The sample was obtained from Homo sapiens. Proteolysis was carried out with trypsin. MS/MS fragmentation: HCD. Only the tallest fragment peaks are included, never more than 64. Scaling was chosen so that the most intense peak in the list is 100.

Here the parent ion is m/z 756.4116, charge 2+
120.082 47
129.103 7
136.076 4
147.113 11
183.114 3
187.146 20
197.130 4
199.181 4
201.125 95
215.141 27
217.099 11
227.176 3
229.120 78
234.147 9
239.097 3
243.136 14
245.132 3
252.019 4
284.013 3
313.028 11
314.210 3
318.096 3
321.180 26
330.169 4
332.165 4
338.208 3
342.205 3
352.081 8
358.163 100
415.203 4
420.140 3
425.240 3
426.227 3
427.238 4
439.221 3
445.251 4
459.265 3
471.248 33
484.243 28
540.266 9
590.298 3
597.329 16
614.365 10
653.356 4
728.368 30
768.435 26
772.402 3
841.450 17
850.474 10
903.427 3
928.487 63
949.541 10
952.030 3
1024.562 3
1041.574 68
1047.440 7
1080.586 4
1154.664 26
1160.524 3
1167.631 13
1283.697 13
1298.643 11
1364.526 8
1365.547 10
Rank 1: DLEILSIMLYSSK [secure, 99%]
Modifications: none | Formula: C68H114N14O22S | Calculated monoisotopic mass: 1510.7953 Da | Backbone bonds with an ion: 11 of 12 | Protein match: Zinc finger ZZ-type and EF-hand domain-containing protein 1 (ZZEF1, O43149) | Organism: Homo sapiens | Measured neutral mass: 1510.809 Da
Explained peaks:
129.10,y1-H2O
136.08,imm(Y)
147.11,y1
199.18,internal IL-CO
201.13,a2
215.14,internal LE-CO
227.18,internal IL
229.12,b2
234.15,y2
243.14,internal LE
245.13,internal IM
314.21,internal ILS
321.18,y3
330.17,a3
332.17,internal SIM
358.16,b3
445.25,internal LSIM
471.25,b4
484.24,y4
597.33,y5
653.36,b6-H2O
728.37,y6
841.45,y7
928.49,y8
1041.57,y9
1154.66,y10
1283.70,y11